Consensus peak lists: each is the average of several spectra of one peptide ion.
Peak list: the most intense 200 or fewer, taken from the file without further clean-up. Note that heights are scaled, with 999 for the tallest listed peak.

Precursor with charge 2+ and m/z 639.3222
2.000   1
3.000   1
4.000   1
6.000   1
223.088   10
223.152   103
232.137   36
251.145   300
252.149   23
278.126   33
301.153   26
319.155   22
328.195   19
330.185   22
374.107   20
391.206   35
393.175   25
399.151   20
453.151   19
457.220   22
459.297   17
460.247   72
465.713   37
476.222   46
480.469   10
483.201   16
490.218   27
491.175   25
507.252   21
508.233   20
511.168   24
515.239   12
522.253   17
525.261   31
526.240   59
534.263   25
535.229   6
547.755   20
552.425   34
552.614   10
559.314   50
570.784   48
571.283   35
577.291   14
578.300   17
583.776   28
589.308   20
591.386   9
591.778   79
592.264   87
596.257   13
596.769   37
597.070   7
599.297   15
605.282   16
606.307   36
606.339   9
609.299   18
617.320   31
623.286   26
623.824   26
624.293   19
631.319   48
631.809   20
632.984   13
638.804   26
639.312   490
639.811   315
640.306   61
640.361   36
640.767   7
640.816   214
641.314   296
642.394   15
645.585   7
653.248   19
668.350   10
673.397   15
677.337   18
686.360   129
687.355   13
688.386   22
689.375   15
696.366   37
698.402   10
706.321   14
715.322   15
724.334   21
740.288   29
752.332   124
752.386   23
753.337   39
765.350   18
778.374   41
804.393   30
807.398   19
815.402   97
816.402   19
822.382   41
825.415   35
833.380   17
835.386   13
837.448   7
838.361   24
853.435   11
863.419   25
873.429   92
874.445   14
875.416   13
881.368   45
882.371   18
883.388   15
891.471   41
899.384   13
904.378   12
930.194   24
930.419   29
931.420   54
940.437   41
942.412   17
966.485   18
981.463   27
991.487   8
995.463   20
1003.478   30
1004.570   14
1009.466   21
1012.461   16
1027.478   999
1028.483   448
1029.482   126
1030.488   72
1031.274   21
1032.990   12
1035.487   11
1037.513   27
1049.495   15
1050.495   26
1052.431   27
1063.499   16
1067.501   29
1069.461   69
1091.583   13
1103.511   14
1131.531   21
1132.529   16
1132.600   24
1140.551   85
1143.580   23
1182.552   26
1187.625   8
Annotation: 476.22 (y4+), 589.31 (y5+), 686.36 (y6+), 815.40 (y7+), 930.42 (y8+), 465.71 (y8++), 1027.48 (y9+), 1140.55 (y10+), 570.78 (y10++), 251.15 (b2+), 592.26 (b5+), 873.43 (b8+), 1131.53 (b10+), 668.35 (y6-H2O+), 1009.47 (y9-H2O+), 330.19 (b3-H2O+), 223.15 (a2+), 1103.51 (a10+), 639.31 (precursor++), 623.29 (int PDEPLA), 252.15 (b2+ iso1), 571.28 (y10++ iso1), 624.29 (int PDEPLA iso1), 639.81 (precursor++ iso1), 640.31 (precursor++ iso2), 687.36 (y6+ iso1), 816.40 (y7+ iso1), 874.45 (b8+ iso1), 1028.48 (y9+ iso1), 1029.48 (y9+ iso2), 1030.49 (y9+ iso3), 1132.53 (b10+ iso1)
Likeliest peptide: HLPDEPLAEEK (very strong, 99%)
Modified residues: none | Share of listed intensity explained: 54% | Backbone bonds with an ion: 9 of 10

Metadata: Species: Zea mays. Ions fragmented via CID.